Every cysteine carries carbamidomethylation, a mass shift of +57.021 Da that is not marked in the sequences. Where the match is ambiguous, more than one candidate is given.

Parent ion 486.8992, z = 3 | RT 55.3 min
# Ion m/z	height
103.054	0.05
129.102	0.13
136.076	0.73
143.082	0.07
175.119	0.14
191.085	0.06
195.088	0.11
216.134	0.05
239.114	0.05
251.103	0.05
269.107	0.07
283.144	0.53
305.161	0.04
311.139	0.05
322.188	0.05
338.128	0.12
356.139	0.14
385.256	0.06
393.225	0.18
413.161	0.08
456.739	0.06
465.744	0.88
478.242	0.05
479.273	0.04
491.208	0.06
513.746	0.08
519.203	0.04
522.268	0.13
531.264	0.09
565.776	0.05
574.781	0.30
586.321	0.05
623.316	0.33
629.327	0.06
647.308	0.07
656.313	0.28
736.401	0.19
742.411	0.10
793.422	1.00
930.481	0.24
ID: FYSMHGLTEAFR
Confidence: almost certain, 99%
PTMs: none
Molecular formula: C67H95N17O18S
Calculated monoisotopic mass: 1457.6762 Da
Mass error: -0.3 ppm
Fragment matches: Imm-Y at 136.076; y_1 at 175.119; HG internal at 195.088; YS internal at 251.103; MH internal at 269.107; a_2 at 283.144; y_2-NH3 at 305.161; b_2 at 311.139; y_2 at 322.188; SMH-H2O internal at 338.128; SMH internal at 356.139; y_3 at 393.225; SMHG internal at 413.161; y_8-H2O²⁺ at 456.739; y_8²⁺ at 465.744; YSMH internal at 519.203; y_4 at 522.268; y_9²⁺ at 531.264; y_10-H2O²⁺ at 565.776; y_10²⁺ at 574.781; y_5 at 623.316; y_11-H2O²⁺ at 647.308; y_11²⁺ at 656.313; y_6 at 736.401; y_7 at 793.422; y_8 at 930.481

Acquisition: Organisms in this study: Sulfurospirillum multivorans and Sulfurospirillum cavolei NBRC 109482. The sample: material: cells; extract: crude extract, short SDS gel cleanup. Digestion: trypsin. Peptides were fragmented with HCD and the spectra were recorded on Orbitrap Fusion.